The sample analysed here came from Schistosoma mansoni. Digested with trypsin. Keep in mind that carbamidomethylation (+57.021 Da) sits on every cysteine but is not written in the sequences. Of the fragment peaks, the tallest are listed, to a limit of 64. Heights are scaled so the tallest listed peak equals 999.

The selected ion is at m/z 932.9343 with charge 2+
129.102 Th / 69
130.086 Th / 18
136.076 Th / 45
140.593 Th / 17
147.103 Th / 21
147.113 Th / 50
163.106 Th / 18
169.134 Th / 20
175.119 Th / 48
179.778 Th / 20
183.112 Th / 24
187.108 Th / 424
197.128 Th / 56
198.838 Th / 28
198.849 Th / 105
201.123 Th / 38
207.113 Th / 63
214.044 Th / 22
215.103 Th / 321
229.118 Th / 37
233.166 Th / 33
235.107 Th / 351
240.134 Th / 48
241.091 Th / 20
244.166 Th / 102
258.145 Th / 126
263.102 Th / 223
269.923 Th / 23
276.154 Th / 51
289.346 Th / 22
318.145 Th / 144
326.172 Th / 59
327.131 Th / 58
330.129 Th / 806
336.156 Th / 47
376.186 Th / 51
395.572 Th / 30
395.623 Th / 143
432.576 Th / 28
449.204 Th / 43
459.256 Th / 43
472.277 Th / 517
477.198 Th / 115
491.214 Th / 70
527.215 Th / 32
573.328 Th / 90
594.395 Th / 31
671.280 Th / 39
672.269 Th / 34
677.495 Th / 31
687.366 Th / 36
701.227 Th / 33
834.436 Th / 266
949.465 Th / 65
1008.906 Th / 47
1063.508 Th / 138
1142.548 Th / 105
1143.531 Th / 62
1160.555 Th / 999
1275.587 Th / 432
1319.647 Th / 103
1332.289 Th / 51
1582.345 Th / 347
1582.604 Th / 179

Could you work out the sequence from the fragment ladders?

For precursor m/z 932.9343 and charge 2+: neutral mass 1863.854 Da.

y ladder from the C-terminus, baseline water + proton = 19.018:
y1 147.113: +128.095 = K
y2 276.154: +129.041 = E
y4 472.277: +196.123 = maybe P + V; order not shown
y5 573.328: +101.051 = T
y6 687.366: +114.038 = N
y7 834.436: +147.070 = F
y8 949.465: +115.029 = D
y9 1063.508: +114.043 = N
y10 1160.555: +97.047 = P
y11 1275.587: +115.032 = D
Last y ion to MH+: 589.27 = a gap of unknown composition

Beginning at a proton (1.007), read the b ions from the N-terminus:
b2 215.103: +214.096 = maybe D + V; order not shown
b3 330.129: +115.026 = D
b4 477.198: +147.069 = F

Joining the ladders at b 477.198 and y 1275.587: 113.08 = L/I

Sequence with mass gaps: (214.096 Da)DFLDPNDFNT(196.123 Da)EK. Any L could be I.

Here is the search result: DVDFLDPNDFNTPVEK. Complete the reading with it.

DV weighs 214.095, for the gap of 214.096.
PV weighs 196.121, for the gap of 196.123.
Peptide mass: 1863.853 Da (calculated).

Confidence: 99%
Ion assignments: {"147.113": "y1", "276.154": "y2", "472.277": "y4", "573.328": "y5", "687.366": "y6", "834.436": "y7", "949.465": "y8", "1063.508": "y9", "1160.555": "y10", "1275.587": "y11", "215.103": "b2", "330.129": "b3", "477.198": "b4", "129.102": "y1-H2O", "130.086": "y1-NH3", "258.145": "y2-H2O", "1142.548": "y10-H2O", "1143.531": "y10-NH3", "187.108": "a2", "449.204": "a4", "169.134": "int PV-CO", "197.128": "int PV", "201.123": "int LD-CO", "229.118": "int LD", "235.107": "int DF-CO", "263.102": "int DF", "326.172": "int LDP", "327.131": "int DPN", "376.186": "int DFL", "491.214": "int DFLD"}